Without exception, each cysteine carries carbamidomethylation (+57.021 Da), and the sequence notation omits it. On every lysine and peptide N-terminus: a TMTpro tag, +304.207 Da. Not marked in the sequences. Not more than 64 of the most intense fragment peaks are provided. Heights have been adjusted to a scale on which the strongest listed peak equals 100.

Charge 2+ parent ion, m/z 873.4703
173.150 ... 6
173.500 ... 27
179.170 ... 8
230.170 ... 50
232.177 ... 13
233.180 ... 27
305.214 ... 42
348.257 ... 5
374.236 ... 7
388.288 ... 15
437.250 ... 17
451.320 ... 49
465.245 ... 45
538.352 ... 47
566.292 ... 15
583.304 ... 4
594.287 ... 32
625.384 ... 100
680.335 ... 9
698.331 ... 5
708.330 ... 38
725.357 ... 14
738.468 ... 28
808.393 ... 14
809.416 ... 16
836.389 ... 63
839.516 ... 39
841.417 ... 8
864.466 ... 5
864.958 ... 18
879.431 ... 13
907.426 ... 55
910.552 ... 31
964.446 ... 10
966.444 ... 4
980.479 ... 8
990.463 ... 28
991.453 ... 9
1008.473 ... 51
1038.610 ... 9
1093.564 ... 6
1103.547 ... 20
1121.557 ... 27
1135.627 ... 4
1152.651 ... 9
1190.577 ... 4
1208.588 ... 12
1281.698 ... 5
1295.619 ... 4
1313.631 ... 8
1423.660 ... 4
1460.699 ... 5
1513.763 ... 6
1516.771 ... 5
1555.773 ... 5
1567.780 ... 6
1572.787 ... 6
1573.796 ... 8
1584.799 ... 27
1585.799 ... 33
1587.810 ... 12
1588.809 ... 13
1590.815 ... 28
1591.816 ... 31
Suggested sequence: CENQATISSK
How sure: 99%
PTMs: only the fixed ones | Molecular formula: C60[13C]14H126N16[15N]4O25S | Calculated mass: 1744.9275 Da | Intensity explained: 67% | Protein: Albumin (Alb, P02770) | Order not shown by the fragments: none
Ion assignments:
intact tag 305.214
a1 437.250
y1 451.320
b1 465.245
y2 538.352
a2 566.292
b2 594.287
y3 625.384
a3 680.335
b3 708.330
y4 738.468
a4 808.393
b4 836.389
y5 839.516
precursor-H2O 2+ 864.466
precursor-NH3 2+ 864.958
a5 879.431
b5 907.426
y6 910.552
a6 980.479
b6-H2O 990.463
b6-NH3 991.453
b6 1008.473
y7 1038.610
a7 1093.564
b7-H2O 1103.547
b7 1121.557
y8-NH3 1135.627
y8 1152.651
b8-H2O 1190.577
b8 1208.588
y9 1281.698
b9 1295.619

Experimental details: The sample was sourced from Rattus norvegicus. The sample: material: whole brain. The protease here was trypsin. Fragment spectra were generated by HCD and measured on Orbitrap Fusion.